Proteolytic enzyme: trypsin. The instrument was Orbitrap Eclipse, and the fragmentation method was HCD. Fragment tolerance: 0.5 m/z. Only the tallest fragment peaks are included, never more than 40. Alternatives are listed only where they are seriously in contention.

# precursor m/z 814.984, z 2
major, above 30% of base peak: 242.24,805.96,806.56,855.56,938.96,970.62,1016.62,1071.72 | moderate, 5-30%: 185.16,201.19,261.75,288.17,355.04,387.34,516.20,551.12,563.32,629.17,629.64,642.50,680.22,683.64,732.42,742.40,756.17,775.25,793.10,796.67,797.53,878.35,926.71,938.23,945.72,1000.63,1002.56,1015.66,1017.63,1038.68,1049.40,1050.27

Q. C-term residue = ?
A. It is arginine (R).

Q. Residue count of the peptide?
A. The peptide is 14 residues long.

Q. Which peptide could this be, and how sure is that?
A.
* KLTTNTDLILEVLR [0.99]

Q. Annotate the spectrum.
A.
288.17 → y2 +LR
387.34 → y3 +V
742.40 → y6 +ILE
855.56 → y7 +L
970.62 → y8 +D
1071.72 → y9 +T
242.24 → b2 +KL
1000.63 → b9
642.50 → b6-NH3
805.96 → parent-H2O^2

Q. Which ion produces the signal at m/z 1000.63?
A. m/z 1000.63 is labelled b9, which refers to the first 9 residues (KLTTNTDLI), charge 1+.